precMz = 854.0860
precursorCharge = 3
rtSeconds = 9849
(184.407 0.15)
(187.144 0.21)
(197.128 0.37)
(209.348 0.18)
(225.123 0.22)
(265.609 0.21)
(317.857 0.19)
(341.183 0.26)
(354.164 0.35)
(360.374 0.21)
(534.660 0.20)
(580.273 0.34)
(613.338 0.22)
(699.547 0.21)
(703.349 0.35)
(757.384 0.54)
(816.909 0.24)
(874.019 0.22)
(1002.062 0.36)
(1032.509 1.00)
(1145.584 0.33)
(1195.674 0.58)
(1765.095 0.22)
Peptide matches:
#1 [Gln->pyro-Glu]-QIEFSPDKPGSM[Oxidation]VISEIHDLYR: 90%
Calculated mass: 2559.2315 Da; Residues whose order the peaks leave open: Q1-I2, F4-K8, P9-V13, S15-I17, H18-R22
Labelled peaks: a2 (197.128), b2 (225.123), internal PDK (341.183), b3 (354.164), y5 (703.349), y14^2+ (816.909), y8 (1032.509), y9 (1145.584)

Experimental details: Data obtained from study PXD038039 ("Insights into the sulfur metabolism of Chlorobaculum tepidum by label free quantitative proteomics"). The sample was sourced from Chlorobaculum tepidum TLS. Experimental condition: material: whole cell lysate; time: 40 hours post incubation. The sample was digested using trypsin. Dissociation method: HCD.